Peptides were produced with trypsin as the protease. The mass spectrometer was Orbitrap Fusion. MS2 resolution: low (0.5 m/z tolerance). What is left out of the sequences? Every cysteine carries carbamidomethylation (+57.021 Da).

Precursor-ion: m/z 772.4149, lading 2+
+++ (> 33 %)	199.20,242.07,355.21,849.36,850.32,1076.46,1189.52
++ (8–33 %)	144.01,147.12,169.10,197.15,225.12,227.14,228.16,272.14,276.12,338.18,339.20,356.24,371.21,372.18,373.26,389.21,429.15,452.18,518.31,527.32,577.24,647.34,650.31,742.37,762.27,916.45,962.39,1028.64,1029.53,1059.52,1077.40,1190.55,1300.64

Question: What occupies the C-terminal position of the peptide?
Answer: Lysine, symbol K.

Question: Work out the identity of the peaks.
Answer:
147.12  y1 +K
276.12  y2 +E
389.21  y3 +L
518.31  y4 +E
647.34  y5 +E
762.27  y6 +D
849.36  y7 +S
962.39  y8 +I
1076.46  y9 +N
1189.52  y10 +L
227.14  b2 +LL
355.21  b3 +Q
371.21  y3-H2O
1059.52  y9-NH3
1300.64  y11-NH3
650.31  y11-H2O²⁺
338.18  b3-NH3
199.20  a2
850.32  y7 13C
1077.40  y9 13C
1190.55  y10 13C

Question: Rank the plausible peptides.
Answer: LLQLNISDEELEK, 99%

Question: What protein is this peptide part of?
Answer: Dihydroxy-acid dehydratase (ilvD, Q11AD1), residues 511 to 523.

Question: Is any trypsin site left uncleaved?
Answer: None present.